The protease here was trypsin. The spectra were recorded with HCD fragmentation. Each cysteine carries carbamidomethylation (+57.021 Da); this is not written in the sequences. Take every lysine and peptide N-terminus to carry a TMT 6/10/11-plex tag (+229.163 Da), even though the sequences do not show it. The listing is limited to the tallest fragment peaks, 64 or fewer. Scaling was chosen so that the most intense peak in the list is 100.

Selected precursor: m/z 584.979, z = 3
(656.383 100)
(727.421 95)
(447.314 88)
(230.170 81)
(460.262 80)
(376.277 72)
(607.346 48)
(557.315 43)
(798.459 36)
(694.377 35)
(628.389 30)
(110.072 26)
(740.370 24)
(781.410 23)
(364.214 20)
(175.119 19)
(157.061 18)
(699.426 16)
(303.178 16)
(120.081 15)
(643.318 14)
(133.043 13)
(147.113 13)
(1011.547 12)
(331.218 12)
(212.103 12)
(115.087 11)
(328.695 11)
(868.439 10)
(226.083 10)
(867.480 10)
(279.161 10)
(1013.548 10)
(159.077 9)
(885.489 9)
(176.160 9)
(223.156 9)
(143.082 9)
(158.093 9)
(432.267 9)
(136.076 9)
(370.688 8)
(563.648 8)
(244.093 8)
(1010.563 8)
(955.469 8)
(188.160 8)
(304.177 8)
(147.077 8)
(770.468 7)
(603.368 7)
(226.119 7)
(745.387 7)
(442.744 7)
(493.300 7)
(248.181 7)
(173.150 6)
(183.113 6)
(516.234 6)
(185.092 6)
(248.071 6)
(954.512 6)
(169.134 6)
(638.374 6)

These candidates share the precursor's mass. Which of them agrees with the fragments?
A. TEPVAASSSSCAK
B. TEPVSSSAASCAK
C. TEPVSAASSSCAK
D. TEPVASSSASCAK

TEPVAASSSSCAK, option A. Number of matched b and y ions: 15 for A, 9 for B, 12 for C and 10 for D.

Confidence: 99%
Ion assignments: 656.383: b4; 727.421: b5; 447.314: y2; 230.170: whole tag; 460.262: b2; 376.277: y1; 607.346: y3; 557.315: b3; 798.459: b6; 694.377: y4; 628.389: a4; 781.410: y5; 699.426: a5; 133.043: imm(C(cam)); 331.218: b1; 115.087: internal-AA-CO; 868.439: y6; 867.480: b7-H2O; 159.077: internal-AS; 885.489: b7; 143.082: internal-AA; 432.267: a2; 955.469: y7; 304.177: y3 2+; 770.468: a6; 248.071: internal-SC; 954.512: b8-H2O; 638.374: b4-H2O